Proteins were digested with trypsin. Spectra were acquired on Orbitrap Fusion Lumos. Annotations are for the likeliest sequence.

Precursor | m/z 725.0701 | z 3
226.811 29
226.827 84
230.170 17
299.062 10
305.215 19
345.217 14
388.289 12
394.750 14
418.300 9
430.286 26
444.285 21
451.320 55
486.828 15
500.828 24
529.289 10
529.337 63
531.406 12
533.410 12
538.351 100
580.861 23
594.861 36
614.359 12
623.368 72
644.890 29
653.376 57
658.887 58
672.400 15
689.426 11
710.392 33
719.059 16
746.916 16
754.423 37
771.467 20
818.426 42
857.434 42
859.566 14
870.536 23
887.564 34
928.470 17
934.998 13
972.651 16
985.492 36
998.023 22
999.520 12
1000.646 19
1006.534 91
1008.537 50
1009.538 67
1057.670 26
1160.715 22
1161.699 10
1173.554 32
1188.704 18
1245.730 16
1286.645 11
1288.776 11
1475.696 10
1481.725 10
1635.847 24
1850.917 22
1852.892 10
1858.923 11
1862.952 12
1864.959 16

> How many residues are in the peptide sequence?
15 amino acid residues.

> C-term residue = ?
K = lysine.

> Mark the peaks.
[(451.320, "y1"), (538.351, "y2"), (653.376, "y3"), (754.423, "y4"), (857.434, "y5"), (928.470, "y6"), (985.492, "y7"), (1173.554, "y9"), (1286.645, "y10"), (418.300, "b1"), (689.426, "b3"), (345.217, "b3^2"), (394.750, "b4^2"), (887.564, "b5"), (444.285, "b5^2"), (1000.646, "b6"), (500.828, "b6^2"), (1057.670, "b7"), (529.337, "b7^2"), (1188.704, "b8"), (594.861, "b8^2"), (1245.730, "b9"), (623.368, "b9^2"), (658.887, "b10^2"), (710.392, "b11^2"), (1635.847, "b13"), (818.426, "b13^2"), (672.400, "b3-17"), (771.467, "b4-17"), (870.536, "b5-17"), (614.359, "b9-18^2"), (859.566, "a5"), (972.651, "a6"), (1160.715, "a8"), (719.059, "p-18^3"), (305.215, "tag ion")]

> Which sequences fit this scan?
[TMTpro]-LRDVVIGMGACTDSK[TMTpro] (confidence 0.99)

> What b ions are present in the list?
b1, b3, b4, b5, b6, b7, b8, b9, b10, b11 and b13.

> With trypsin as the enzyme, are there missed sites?
Yes, 1; the enzyme did not cut after R2.

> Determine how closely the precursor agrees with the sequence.
Taking 725.0703 as the calculated m/z, the error equals -0.3 ppm.

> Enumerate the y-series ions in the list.
y1, y2, y3, y4, y5, y6, y7, y9 and y10.